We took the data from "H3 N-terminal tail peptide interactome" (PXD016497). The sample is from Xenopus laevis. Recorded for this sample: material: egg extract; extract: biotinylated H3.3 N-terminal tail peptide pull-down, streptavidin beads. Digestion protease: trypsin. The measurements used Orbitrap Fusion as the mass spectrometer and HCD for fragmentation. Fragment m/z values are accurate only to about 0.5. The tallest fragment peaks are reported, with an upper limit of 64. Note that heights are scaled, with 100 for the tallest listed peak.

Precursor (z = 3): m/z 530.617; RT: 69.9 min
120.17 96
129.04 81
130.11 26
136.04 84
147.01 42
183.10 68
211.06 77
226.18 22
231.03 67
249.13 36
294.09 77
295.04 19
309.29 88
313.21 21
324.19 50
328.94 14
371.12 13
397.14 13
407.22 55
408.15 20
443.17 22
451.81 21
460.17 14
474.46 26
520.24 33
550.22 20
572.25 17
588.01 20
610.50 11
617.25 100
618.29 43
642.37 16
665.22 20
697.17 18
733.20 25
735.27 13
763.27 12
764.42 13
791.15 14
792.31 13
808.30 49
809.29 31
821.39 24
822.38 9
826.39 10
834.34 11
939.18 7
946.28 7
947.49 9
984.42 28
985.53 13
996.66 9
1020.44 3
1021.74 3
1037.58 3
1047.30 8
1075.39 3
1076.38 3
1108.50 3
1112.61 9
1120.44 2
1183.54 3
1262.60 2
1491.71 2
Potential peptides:
1. EFSNKYGFPIIFK, 99%
Elemental formula: C79H112N16O19
Theoretical neutral mass: 1588.8290 Da
Matched intensity: 57%
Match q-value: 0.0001
Protein: Pyruvate carboxylase (pc.L, A0A974D4L2)
Protein positions: 182-194
Organism: Xenopus laevis
Explained peaks:
617.25: y5
120.17: F immonium
309.29: y5(2+)
136.04: Y immonium
129.04: y1-18
294.09: y2
407.22: y3
808.30: b7-18
618.29: y5+i
147.01: y1
249.13: a2
520.24: y4
809.29: b7-18+i
984.42: y8
821.39: y7
408.15: y3+i
460.17: b4-18
764.42: y6
985.53: y8+i
826.39: b7
822.38: y7+i
1112.61: y9
1183.54: b10